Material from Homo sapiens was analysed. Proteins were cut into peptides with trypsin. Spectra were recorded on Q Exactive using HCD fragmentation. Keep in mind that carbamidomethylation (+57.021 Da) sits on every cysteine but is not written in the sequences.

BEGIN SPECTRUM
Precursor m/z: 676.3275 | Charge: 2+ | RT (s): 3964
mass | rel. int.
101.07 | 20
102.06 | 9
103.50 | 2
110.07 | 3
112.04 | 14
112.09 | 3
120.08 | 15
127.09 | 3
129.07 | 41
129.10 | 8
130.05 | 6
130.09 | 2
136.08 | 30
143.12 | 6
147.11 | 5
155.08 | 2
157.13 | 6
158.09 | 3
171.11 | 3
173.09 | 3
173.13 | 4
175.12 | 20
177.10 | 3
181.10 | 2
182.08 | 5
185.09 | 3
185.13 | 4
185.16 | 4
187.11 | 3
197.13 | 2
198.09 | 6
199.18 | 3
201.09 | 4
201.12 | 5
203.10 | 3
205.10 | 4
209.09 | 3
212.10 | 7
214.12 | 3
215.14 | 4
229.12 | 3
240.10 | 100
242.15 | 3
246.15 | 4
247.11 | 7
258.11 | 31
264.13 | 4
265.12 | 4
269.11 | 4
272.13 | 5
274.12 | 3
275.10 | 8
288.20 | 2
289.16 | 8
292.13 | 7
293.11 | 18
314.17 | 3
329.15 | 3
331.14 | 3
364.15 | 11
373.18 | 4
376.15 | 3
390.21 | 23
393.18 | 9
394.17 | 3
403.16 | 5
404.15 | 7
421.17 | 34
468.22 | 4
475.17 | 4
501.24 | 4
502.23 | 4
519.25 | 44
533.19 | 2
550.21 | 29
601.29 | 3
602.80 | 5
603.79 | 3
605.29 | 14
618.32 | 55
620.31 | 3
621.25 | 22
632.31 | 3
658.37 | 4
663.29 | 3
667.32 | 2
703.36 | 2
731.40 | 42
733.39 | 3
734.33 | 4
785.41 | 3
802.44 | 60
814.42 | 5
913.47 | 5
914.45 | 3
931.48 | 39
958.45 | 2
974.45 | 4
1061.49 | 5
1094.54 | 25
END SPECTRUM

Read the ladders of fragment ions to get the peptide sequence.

Neutral mass 1350.640 Da (precursor m/z 676.3275, 2+).

Starting from water plus a proton (19.018), the y series reads from the C-terminus:
y1 175.12: +156.10 = R
y2 289.16: +114.04 = N
y3 390.21: +101.05 = T
y4 519.25: +129.04 = E
y5 618.32: +99.07 = V
y6 731.40: +113.08 = L/I
y7 802.44: +71.04 = A
y8 931.48: +129.04 = E
y9 1094.54: +163.06 = Y
The last y ion falls 257.11 short of MH+, which corresponds to a gap that may be A + W, or E + Q (this step gives no order)

The b series is read from the N-terminus and starts from a proton (1.007):
b1 130.05: +129.04 = maybe E
b2 258.11: +128.06 = Q
b3 421.17: +163.06 = Y
b4 550.21: +129.04 = E
b5 621.25: +71.04 = A
b6 734.33: +113.08 = L/I

Putting the steps together: {129.04}QYEALVETNR. This is not a full sequence. L = Leu or Ile.

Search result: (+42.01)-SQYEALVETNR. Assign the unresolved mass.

129.04 Da is (+42.01)-S, whose residues add up to 129.043.
Peptide mass: 1350.642 Da (calculated).

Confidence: high, 90%
Peak assignments: 101.07 Q immonium | 102.06 a1 | 112.09 R-NH3 immonium | 130.05 b1 | 136.08 Y immonium | 157.13 int. AL-CO | 158.09 y1-NH3 | 173.09 int. EA-CO | 175.12 y1 | 185.13 int. AL | 201.09 int. EA | 201.12 int. VE-CO | 229.12 int. VE | 240.10 b2-H2O | 258.11 b2 | 264.13 int. QY-CO | 265.12 int. YE-CO | 272.13 y2-NH3 | 275.10 int. YE-H2O | 289.16 y2 | 292.13 int. QY | 293.11 int. YE | 314.17 int. EAL | 364.15 int. YEA | 373.18 y3-NH3 | 390.21 y3 | 393.18 a3 | 403.16 b3-H2O | 404.15 b3-NH3 | 421.17 b3 | 501.24 y4-H2O | 519.25 y4 | 533.19 b4-NH3 | 550.21 b4 | 602.80 y10-H2O 2+ | 618.32 y5 | 621.25 b5 | 667.32 prec-H2O 2+ | 731.40 y6 | 734.33 b6 | 785.41 y7-NH3 | 802.44 y7 | 913.47 y8-H2O | 914.45 y8-NH3 | 931.48 y8 | 1094.54 y9